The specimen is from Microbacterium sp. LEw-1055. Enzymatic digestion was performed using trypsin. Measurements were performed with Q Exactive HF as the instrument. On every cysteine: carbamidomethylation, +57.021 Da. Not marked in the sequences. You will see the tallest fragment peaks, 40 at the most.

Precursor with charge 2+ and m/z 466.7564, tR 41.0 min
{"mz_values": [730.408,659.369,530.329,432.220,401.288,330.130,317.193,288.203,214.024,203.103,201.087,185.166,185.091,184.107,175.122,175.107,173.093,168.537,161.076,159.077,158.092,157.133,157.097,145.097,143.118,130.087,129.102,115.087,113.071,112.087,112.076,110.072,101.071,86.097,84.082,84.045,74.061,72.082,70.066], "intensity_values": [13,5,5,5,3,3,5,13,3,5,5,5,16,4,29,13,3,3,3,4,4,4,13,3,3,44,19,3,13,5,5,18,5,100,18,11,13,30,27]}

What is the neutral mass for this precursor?
That works out to 931.498 Da: (m/z − 1.00728) × 2.

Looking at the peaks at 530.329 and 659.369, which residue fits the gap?
The step is 129.040; glutamate (E) has residue mass 129.043 and matches it.

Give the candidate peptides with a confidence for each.
* TTAEEILR [0.99]

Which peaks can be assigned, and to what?
a1 74.061, immonium E-H2O 84.045, immonium L/I 86.097, immonium R-NH3 112.087, int(TA-CO) 145.097, y1-NH3 158.092, int(TA) 173.093, a2 175.107, y1 175.122, b2-H2O 185.091, int(AE) 201.087, b2 203.103, y2 288.203, int(AEE) 330.130, y3 401.288, y4 530.329, y5 659.369, y6 730.408

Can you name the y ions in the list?
y1, y2, y3, y4, y5 and y6.

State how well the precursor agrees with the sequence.
The computed m/z is 466.7560; the error is therefore +0.8 ppm.

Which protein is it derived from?
Cysteine synthase (RSA3_12600, A0A147F5J4, Microbacterium testaceum), residues 158 to 165; number of other genes with the same peptide: 2.